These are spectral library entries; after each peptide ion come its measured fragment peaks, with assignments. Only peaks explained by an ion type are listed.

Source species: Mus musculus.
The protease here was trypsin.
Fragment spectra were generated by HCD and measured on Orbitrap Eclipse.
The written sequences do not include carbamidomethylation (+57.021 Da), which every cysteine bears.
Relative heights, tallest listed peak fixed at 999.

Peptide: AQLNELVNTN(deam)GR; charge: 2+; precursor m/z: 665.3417
175.119   423 (y1+)
183.076   406 (b2-NH3+)
200.103   999 (b2+)
226.081   118 (internal NE-H2O)
228.133   171 (internal LN)
232.140   939 (y2+)
244.093   149 (internal NE)
313.185   198 (b3+)
339.167   130 (internal LNE-H2O)
347.168   198 (y3+)
357.177   249 (internal LNE)
428.251   304 (internal LVNT)
448.215   208 (y4+)
556.269   96 (b5+)
562.260   559 (y5+)
661.328   695 (y6+)
774.411   621 (y7+)
885.439   148 (y8-H2O+)
903.451   446 (y8+)
1017.495   647 (y9+)
1130.582   649 (y10+)
Confidence: almost certain, 99%